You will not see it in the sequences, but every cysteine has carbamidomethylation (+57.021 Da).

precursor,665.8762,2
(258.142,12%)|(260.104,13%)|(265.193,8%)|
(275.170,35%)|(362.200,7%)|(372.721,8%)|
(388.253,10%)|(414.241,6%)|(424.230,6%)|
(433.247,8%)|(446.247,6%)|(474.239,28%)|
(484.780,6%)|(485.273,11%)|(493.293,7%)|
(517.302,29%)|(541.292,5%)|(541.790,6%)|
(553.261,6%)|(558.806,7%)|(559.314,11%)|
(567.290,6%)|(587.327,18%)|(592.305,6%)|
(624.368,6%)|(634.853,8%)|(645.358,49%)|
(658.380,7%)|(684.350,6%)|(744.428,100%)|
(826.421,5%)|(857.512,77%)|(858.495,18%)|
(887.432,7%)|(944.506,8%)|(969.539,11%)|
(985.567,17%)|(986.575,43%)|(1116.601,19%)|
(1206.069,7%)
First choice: LTMQIVQELQK
Estimated confidence: 99%
Modified residues: none
Formula: C58H103N15O18S
Theoretical neutral mass: 1329.7326 Da
Precursor mass error: +3.9 ppm
Explained intensity: 68%
Backbone bonds with an ion: 8 of 10
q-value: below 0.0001
Organism: Flavobacterium johnsoniae
Residues the ladder does not order: L1-T2, Q10-K11
Peak labels: 275.170 = y2; 388.253 = y3; 517.302 = y4; 645.358 = y5; 744.428 = y6; 372.721 = y6^2+; 857.512 = y7; 985.567 = y8; 493.293 = y8^2+; 1116.601 = y9; 558.806 = y9^2+; 474.239 = b4; 587.327 = b5; 258.142 = y2-17; 484.780 = y8-17^2+; 446.247 = a4; 260.104 = int. MQ

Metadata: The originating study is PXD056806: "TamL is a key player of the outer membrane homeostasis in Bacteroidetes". This one is from Flavobacterium johnsoniae. Experimental condition: medium: CYE medium. The sample was digested using trypsin. The peptides were measured on timsTOF Pro.